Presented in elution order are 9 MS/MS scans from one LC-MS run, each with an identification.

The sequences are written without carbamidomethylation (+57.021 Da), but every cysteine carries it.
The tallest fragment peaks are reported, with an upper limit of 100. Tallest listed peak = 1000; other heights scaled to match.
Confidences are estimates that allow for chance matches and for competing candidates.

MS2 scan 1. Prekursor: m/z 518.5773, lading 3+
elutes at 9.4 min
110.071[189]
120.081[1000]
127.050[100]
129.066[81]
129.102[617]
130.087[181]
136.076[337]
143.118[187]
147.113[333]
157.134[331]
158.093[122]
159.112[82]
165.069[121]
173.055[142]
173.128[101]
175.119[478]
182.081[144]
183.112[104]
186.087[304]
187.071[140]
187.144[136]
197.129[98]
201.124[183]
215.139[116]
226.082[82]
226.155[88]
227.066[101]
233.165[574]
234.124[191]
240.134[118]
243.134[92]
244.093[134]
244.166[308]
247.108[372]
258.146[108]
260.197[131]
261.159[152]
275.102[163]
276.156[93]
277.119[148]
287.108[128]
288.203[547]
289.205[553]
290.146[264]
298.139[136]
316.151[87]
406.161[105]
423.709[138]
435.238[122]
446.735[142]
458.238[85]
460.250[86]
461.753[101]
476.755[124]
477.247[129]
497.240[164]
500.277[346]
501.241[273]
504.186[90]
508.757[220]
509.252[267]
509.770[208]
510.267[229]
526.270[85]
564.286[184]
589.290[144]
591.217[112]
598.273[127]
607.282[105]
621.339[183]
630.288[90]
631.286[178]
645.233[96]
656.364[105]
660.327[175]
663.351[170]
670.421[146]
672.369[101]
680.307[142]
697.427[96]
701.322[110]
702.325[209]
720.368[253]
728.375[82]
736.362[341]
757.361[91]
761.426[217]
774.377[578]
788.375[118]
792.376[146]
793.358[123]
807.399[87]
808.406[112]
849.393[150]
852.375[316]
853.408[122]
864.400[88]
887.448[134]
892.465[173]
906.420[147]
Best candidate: M[Oxidation]QNNSAMEM[Oxidation]LKPK, 0.90
Interpreted peaks:
m/z 147.113: y1
m/z 244.166: y2
m/z 761.426: y6
m/z 892.465: y7
m/z 446.735: y7²⁺
m/z 504.186: b4
m/z 591.217: b5
m/z 129.102: y1-H2O
m/z 130.087: y1-NH3
m/z 226.155: y2-H2O
m/z 697.427: y6-CH4SO
m/z 645.233: b6-NH3
m/z 497.240: parent-CH4SO³⁺
Likely interfering peptide: FLNAENAQK, charge 2, m/z 517.77; its peaks: b2 261.159, y4 460.250, y5 589.290, y6 660.327, y7 774.377

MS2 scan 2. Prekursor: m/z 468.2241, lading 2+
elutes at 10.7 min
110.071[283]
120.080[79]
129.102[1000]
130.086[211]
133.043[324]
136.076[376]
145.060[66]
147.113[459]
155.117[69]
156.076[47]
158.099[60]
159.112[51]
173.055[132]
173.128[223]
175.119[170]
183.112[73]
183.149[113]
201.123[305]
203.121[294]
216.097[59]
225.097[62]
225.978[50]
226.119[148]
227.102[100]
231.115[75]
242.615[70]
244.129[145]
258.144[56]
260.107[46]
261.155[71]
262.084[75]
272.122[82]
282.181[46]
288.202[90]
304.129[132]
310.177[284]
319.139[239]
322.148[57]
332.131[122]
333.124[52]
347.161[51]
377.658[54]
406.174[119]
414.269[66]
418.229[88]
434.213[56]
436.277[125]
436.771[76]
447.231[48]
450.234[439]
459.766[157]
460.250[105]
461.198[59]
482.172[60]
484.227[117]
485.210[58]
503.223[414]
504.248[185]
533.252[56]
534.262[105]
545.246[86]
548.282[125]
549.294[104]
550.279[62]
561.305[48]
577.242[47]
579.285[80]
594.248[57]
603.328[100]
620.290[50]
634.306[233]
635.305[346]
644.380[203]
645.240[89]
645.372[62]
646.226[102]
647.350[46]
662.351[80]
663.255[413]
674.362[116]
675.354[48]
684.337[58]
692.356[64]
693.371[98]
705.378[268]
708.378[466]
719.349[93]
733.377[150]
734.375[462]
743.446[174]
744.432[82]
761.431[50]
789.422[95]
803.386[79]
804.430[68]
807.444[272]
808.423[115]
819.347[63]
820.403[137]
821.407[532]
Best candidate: M[Oxidation]NAVGWGGK, 0.90
Interpreted peaks:
m/z 147.113: y1
m/z 261.155: y3
m/z 447.231: y4
m/z 504.248: y5
m/z 603.328: y6
m/z 674.362: y7
m/z 262.084: b2
m/z 333.124: b3
m/z 129.102: y1-H2O
m/z 130.086: y1-NH3
m/z 244.129: y3-NH3
Likely interfering peptide: LSVTDAAEK, charge 2, m/z 467.25; its peaks: b2 201.123, y4 418.229, y5 533.252, y6 634.306, y8 820.403

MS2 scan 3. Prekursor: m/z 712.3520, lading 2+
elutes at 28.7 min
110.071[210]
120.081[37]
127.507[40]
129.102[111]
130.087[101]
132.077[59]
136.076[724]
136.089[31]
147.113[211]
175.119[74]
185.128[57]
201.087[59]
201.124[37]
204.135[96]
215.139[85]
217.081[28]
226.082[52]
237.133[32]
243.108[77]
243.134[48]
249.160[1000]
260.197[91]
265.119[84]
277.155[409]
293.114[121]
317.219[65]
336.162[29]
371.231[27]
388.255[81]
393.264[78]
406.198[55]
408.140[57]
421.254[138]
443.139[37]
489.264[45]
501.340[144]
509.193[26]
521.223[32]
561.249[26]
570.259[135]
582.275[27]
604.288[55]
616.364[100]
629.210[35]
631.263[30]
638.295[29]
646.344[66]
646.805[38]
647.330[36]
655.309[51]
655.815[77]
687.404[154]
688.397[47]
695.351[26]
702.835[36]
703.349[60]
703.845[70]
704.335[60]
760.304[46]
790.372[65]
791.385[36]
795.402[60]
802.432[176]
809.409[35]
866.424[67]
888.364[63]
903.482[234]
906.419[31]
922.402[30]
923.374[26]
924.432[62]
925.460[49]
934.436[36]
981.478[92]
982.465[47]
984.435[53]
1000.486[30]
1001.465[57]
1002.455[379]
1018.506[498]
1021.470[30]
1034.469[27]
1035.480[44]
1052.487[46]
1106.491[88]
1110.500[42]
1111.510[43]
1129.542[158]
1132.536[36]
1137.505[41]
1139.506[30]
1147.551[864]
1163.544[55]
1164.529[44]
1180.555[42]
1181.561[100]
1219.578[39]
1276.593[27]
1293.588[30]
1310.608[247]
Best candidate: IYEDTDADLQLK, 0.99
Interpreted peaks:
m/z 147.113: y1
m/z 260.197: y2
m/z 388.255: y3
m/z 501.340: y4
m/z 616.364: y5
m/z 687.404: y6
m/z 802.432: y7
m/z 903.482: y8
m/z 1018.506: y9
m/z 1147.551: y10
m/z 1310.608: y11
m/z 655.815: y11²⁺
m/z 277.155: b2
m/z 406.198: b3
m/z 521.223: b4
m/z 129.102: y1-H2O
m/z 130.087: y1-NH3
m/z 371.231: y3-NH3
m/z 1000.486: y9-H2O
m/z 1129.542: y10-H2O
m/z 1293.588: y11-NH3
m/z 646.805: y11-H2O²⁺
m/z 249.160: a2
m/z 703.349: parent-H2O²⁺
m/z 703.845: parent-NH3²⁺
m/z 217.081: internal DT
m/z 265.119: internal YE-CO
m/z 293.114: internal YE
m/z 408.140: internal YED
m/z 136.076: immonium Y

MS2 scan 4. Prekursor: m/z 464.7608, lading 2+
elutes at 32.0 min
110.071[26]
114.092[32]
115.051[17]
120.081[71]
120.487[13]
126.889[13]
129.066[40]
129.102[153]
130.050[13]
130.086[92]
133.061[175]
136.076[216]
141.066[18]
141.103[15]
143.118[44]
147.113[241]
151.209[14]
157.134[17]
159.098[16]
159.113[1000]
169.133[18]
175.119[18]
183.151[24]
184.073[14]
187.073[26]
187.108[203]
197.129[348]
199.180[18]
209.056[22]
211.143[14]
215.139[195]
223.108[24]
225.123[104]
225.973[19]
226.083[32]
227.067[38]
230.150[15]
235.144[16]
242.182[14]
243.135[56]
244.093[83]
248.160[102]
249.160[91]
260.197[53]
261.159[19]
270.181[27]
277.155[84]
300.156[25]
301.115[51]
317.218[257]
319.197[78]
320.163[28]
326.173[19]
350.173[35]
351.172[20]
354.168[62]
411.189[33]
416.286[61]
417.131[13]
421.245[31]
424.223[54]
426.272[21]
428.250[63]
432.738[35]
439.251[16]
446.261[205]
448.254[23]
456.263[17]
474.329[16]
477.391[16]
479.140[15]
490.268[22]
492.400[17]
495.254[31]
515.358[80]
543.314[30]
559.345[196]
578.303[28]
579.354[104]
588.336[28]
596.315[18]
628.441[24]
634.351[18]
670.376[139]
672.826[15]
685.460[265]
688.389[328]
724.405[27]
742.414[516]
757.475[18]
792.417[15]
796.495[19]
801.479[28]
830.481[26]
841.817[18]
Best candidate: SVYIFATK, 0.99
Interpreted peaks:
m/z 147.113: y1
m/z 248.160: y2
m/z 319.197: y3
m/z 579.354: y5
m/z 742.414: y6
m/z 421.245: y7²⁺
m/z 187.108: b2
m/z 350.173: b3
m/z 129.102: y1-H2O
m/z 130.086: y1-NH3
m/z 230.150: y2-H2O
m/z 448.254: y4-H2O
m/z 225.123: y4-NH3²⁺
m/z 724.405: y6-H2O
m/z 159.113: a2
m/z 249.160: internal YI-CO
m/z 261.159: internal IF
m/z 277.155: internal YI
m/z 320.163: internal FAT
m/z 424.223: internal YIF
m/z 120.081: immonium F
m/z 136.076: immonium Y
Likely interfering peptide: DQGIVVGIK, charge 2, m/z 464.78; its peaks: b2 244.093, y2 260.197, b3 301.115, y3 317.218, y4 416.286, y5 515.358, y6 628.441, y7 685.460

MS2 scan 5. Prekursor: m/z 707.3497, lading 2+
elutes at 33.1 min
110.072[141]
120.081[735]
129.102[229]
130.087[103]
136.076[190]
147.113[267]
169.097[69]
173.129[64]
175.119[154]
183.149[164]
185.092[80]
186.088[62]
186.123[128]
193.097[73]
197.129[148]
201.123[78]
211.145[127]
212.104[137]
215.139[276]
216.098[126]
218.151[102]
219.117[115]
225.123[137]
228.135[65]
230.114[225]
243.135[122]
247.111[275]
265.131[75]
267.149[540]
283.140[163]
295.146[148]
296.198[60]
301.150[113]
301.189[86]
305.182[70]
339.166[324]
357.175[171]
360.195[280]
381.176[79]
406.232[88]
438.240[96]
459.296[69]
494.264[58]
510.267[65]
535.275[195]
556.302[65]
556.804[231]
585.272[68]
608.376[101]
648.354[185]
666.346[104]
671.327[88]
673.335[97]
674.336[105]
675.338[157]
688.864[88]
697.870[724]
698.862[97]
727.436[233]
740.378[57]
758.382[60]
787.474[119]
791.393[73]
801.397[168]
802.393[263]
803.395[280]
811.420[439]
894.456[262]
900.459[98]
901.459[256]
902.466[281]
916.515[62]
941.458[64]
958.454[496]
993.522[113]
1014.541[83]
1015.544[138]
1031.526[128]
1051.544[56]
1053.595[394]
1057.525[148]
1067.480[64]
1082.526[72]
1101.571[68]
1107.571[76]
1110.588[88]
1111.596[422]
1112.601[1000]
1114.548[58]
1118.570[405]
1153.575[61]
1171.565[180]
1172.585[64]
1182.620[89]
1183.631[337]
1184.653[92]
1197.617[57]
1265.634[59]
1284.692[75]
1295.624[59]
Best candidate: ELNVM[Oxidation]YIETSAK, 0.99
Interpreted peaks:
m/z 147.113: y1
m/z 218.151: y2
m/z 305.182: y3
m/z 406.232: y4
m/z 535.275: y5
m/z 648.354: y6
m/z 811.420: y7
m/z 958.454: y8
m/z 1057.525: y9
m/z 1171.565: y10
m/z 243.135: b2
m/z 357.175: b3
m/z 129.102: y1-H2O
m/z 130.087: y1-NH3
m/z 201.123: y2-NH3
m/z 894.456: y8-CH4SO
m/z 993.522: y9-CH4SO
m/z 1107.571: y10-CH4SO
m/z 225.123: b2-H2O
m/z 339.166: b3-H2O
m/z 438.240: b4-H2O
m/z 585.272: b5-H2O
m/z 215.139: a2
m/z 136.076: immonium Y
Likely interfering peptide: FFSDETQVQIAK, charge 2, m/z 706.86; its peaks: b2 295.146, y4 459.296, y8 916.515, y10 1118.570, y11 1265.634

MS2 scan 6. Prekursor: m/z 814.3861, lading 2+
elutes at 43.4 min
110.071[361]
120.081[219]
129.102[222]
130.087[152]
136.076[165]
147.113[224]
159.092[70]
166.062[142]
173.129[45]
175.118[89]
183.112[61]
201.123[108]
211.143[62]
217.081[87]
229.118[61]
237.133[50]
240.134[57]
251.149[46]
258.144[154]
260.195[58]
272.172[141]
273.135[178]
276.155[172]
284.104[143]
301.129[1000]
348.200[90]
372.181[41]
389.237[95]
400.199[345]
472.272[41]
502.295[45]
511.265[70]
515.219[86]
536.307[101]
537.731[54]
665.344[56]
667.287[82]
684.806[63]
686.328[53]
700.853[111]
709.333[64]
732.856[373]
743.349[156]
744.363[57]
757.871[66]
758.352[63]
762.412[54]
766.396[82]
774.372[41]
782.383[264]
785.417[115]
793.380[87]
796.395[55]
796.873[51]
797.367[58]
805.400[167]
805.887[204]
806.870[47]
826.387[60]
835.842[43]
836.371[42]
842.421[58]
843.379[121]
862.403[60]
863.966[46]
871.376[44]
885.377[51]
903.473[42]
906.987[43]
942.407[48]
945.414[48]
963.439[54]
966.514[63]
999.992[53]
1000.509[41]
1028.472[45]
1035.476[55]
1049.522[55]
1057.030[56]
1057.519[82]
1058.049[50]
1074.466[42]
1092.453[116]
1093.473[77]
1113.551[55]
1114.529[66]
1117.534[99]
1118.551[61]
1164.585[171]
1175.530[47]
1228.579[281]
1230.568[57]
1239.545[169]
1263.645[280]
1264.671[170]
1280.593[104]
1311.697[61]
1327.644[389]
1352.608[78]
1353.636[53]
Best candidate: YHVDM[Oxidation]SLTEFIEK, 0.99
Interpreted peaks:
m/z 147.113: y1
m/z 276.155: y2
m/z 389.237: y3
m/z 536.307: y4
m/z 665.344: y5
m/z 766.396: y6
m/z 966.514: y8
m/z 1113.551: y9
m/z 1228.579: y10
m/z 1327.644: y11
m/z 732.856: y12²⁺
m/z 301.129: b2
m/z 400.199: b3
m/z 515.219: b4
m/z 963.439: b8
m/z 1092.453: b9
m/z 1239.545: b10
m/z 1352.608: b11
m/z 129.102: y1-H2O
m/z 130.087: y1-NH3
m/z 258.144: y2-H2O
m/z 1164.585: y10-CH4SO
m/z 1263.645: y11-CH4SO
m/z 700.853: y12-CH4SO²⁺
m/z 945.414: b8-H2O
m/z 1028.472: b9-CH4SO
m/z 1074.466: b9-H2O
m/z 537.731: b9-H2O²⁺
m/z 1175.530: b10-CH4SO
m/z 273.135: a2
m/z 782.383: parent-CH4SO²⁺
m/z 805.887: parent-NH3²⁺
m/z 173.129: internal SL-CO
m/z 183.112: internal SL-H2O
m/z 201.123: internal SL
m/z 237.133: internal HV
m/z 110.071: immonium H
m/z 120.081: immonium F
m/z 136.076: immonium Y

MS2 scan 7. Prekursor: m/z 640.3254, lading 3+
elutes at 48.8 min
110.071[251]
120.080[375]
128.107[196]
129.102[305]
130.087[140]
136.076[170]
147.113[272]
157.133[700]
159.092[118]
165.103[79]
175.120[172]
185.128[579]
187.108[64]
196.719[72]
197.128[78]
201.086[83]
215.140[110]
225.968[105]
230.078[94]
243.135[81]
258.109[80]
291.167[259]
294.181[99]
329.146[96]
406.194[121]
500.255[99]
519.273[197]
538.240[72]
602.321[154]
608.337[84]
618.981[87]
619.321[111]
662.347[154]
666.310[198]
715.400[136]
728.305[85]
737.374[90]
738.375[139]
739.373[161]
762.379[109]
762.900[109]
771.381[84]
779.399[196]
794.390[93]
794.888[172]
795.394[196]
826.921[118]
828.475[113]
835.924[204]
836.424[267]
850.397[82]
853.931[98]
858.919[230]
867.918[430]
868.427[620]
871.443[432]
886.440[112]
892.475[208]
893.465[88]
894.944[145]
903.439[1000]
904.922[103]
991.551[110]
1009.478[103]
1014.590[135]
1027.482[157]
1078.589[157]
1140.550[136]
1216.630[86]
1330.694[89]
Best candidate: IAEQFDHSVLLM[Oxidation]LDGSK, 0.99
Interpreted peaks:
m/z 147.113: y1
m/z 291.167: y3
m/z 406.194: y4
m/z 519.273: y5
m/z 666.310: y6
m/z 779.399: y7
m/z 892.475: y8
m/z 991.551: y9
m/z 1078.589: y10
m/z 1330.694: y12
m/z 739.373: y13²⁺
m/z 867.918: y15²⁺
m/z 903.439: y16²⁺
m/z 185.128: b2
m/z 1027.482: b9
m/z 1140.550: b10
m/z 129.102: y1-H2O
m/z 130.087: y1-NH3
m/z 715.400: y7-CH4SO
m/z 762.379: y7-NH3
m/z 794.390: y14-H2O²⁺
m/z 794.888: y14-NH3²⁺
m/z 835.924: y15-CH4SO²⁺
m/z 858.919: y15-H2O²⁺
m/z 871.443: y16-CH4SO²⁺
m/z 894.944: y16-NH3²⁺
m/z 1009.478: b9-H2O
m/z 157.133: a2
m/z 187.108: internal SV
m/z 201.086: internal AE
m/z 258.109: internal EQ
m/z 329.146: internal AEQ
m/z 110.071: immonium H
m/z 120.080: immonium F
m/z 795.394: y14-NH3²⁺ iso1
m/z 836.424: y15-CH4SO²⁺ iso1
m/z 868.427: y15²⁺ iso1

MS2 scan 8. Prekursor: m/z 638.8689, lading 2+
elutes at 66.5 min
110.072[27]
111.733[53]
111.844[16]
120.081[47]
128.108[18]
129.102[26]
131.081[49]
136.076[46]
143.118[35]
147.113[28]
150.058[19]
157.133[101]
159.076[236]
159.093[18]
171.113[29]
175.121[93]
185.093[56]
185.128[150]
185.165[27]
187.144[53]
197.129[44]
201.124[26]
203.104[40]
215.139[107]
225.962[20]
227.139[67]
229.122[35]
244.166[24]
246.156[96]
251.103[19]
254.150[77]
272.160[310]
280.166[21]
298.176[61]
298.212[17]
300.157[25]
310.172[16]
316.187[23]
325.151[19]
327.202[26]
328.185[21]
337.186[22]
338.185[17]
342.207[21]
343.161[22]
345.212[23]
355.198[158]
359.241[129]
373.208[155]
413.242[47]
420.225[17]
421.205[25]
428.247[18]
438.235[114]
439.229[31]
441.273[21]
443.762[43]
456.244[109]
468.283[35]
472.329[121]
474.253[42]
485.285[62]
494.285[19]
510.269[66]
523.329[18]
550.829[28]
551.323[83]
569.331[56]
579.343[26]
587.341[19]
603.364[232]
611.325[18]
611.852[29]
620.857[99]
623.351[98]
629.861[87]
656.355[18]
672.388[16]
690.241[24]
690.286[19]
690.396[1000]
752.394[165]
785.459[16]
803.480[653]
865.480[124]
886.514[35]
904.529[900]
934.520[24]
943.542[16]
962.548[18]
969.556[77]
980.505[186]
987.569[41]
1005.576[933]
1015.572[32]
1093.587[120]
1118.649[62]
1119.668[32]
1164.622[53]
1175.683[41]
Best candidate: TGLTTLSMILAR, 0.99
Interpreted peaks:
m/z 175.121: y1
m/z 246.156: y2
m/z 359.241: y3
m/z 472.329: y4
m/z 603.364: y5
m/z 690.396: y6
m/z 803.480: y7
m/z 904.529: y8
m/z 1005.576: y9
m/z 1175.683: y11
m/z 159.076: b2
m/z 272.160: b3
m/z 373.208: b4
m/z 474.253: b5
m/z 587.341: b6
m/z 672.388: y6-H2O
m/z 337.186: y6-NH3²⁺
m/z 886.514: y8-H2O
m/z 443.762: y8-H2O²⁺
m/z 987.569: y9-H2O
m/z 494.285: y9-H2O²⁺
m/z 550.829: y10-H2O²⁺
m/z 551.323: y10-NH3²⁺
m/z 579.343: y11-H2O²⁺
m/z 254.150: b3-H2O
m/z 355.198: b4-H2O
m/z 456.244: b5-H2O
m/z 569.331: b6-H2O
m/z 656.355: b7-H2O
m/z 131.081: a2
m/z 244.166: a3
m/z 345.212: a4
m/z 629.861: parent-H2O²⁺
m/z 143.118: internal GL-CO
m/z 171.113: internal GL
m/z 185.093: internal TT-H2O
m/z 187.144: internal LT-CO
m/z 197.129: internal LT-H2O
m/z 201.124: internal LS
m/z 203.104: internal TT
m/z 215.139: internal LT
m/z 298.176: internal LTT-H2O
m/z 316.187: internal LTT
Likely interfering peptide: LALDLEIATYR, charge 2, m/z 639.36; its peaks: b2 185.128, b3 298.212, y2 338.185, b4 413.242, y3 439.229, y4 510.269, y5 623.351, y6 752.394, y7 865.480, y8 980.505, y9 1093.587, y10 1164.622

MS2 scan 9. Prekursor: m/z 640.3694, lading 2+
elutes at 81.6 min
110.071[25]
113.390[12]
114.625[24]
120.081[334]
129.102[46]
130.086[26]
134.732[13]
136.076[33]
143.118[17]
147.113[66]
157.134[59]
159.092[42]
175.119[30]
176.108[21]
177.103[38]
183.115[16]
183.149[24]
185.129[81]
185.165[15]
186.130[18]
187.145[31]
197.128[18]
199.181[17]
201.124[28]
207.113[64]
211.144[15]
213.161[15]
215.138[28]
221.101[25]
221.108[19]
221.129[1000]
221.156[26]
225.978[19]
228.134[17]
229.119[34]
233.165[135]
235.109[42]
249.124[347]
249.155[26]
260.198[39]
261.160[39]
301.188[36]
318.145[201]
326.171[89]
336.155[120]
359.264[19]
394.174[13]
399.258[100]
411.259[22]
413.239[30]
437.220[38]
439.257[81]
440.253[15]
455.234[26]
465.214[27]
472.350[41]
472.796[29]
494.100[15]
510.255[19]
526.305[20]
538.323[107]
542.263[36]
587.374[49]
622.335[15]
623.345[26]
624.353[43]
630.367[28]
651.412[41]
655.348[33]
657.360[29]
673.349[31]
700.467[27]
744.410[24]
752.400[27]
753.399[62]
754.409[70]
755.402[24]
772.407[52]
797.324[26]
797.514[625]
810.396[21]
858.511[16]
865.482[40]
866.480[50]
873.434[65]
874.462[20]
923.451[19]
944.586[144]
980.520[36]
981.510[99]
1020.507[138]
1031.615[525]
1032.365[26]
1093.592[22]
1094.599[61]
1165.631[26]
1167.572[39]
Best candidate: TFSFPLDLVLK, 0.99
Interpreted peaks:
m/z 147.113: y1
m/z 260.198: y2
m/z 359.264: y3
m/z 472.350: y4
m/z 587.374: y5
m/z 700.467: y6
m/z 797.514: y7
m/z 399.258: y7²⁺
m/z 944.586: y8
m/z 472.796: y8²⁺
m/z 1031.615: y9
m/z 249.124: b2
m/z 336.155: b3
m/z 129.102: y1-H2O
m/z 130.086: y1-NH3
m/z 318.145: b3-H2O
m/z 465.214: b4-H2O
m/z 221.129: a2
m/z 183.149: internal PL-CO
m/z 185.165: internal LV-CO
m/z 201.124: internal LD-CO
m/z 207.113: internal FS-CO
m/z 211.144: internal PL
m/z 213.161: internal LV
m/z 229.119: internal LD
m/z 235.109: internal FS
m/z 326.171: internal PLD
m/z 439.257: internal PLDL
m/z 538.323: internal PLDLV
m/z 651.412: internal PLDLVL
m/z 120.081: immonium F
Likely interfering peptide: LALDLEIATYR, charge 2, m/z 639.36; its peaks: y1 175.119, b2 185.129, b4 413.239, y6 752.400, y7 865.482, y9 1093.592

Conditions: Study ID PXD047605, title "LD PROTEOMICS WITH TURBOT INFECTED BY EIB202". Sample: Scophthalmus maximus. Sample conditions: material: liver lipid droplets; time: 48 hours post-injection; treatment: PBS injection (control). Proteins were proteolysed with trypsin. Fragment spectra were generated by HCD and measured on Q Exactive HF.